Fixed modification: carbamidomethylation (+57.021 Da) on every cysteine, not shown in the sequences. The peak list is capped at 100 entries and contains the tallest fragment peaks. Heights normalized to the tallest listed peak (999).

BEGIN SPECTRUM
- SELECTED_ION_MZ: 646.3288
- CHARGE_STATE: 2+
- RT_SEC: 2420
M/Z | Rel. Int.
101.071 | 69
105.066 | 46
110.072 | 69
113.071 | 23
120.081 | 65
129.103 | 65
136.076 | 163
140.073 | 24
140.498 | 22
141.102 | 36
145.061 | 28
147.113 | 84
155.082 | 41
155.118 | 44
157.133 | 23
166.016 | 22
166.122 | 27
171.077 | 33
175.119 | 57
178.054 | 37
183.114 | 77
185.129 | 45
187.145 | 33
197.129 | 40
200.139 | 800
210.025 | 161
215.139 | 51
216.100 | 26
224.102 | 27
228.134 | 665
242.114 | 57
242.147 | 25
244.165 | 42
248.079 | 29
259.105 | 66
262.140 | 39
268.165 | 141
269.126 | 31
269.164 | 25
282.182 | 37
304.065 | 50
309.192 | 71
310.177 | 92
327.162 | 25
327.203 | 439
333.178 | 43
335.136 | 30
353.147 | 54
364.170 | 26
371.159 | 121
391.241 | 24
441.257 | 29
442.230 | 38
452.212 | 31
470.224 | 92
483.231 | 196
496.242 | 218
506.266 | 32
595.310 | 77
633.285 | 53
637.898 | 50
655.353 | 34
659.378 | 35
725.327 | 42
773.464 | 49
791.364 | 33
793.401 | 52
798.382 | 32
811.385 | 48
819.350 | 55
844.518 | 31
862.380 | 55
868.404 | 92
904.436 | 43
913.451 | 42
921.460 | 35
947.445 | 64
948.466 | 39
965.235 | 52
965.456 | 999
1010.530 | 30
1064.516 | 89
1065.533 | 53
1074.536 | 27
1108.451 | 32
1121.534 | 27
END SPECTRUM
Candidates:
1. NLVPGESVYGEK	85%
2. something unlisted	15%
PTMs: none
Molecular formula: C57H90N14O20
Calculated monoisotopic mass: 1290.6456 Da
Share of listed intensity explained: 61%
Bond coverage: 8 of 11
Order not fixed by the main ion series: N1-L2, E6-S7, G10-E11
Fragment assignments: 129.103 -> y1-H2O, 136.076 -> immonium Y, 147.113 -> y1, 155.082 -> internal PG, 197.129 -> internal VP, 200.139 -> a2, 228.134 -> b2, 309.192 -> b3-H2O, 310.177 -> b3-NH3, 327.203 -> b3, 333.178 -> y3, 470.224 -> internal PGESV, 483.231 -> y9^2, 496.242 -> y4, 595.310 -> y5, 633.285 -> internal PGESVY, 811.385 -> y7, 868.404 -> y8, 947.445 -> y9-H2O, 965.456 -> y9, 1064.516 -> y10

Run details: The sample was digested using trypsin. Instrument: Q Exactive (fragmentation by HCD).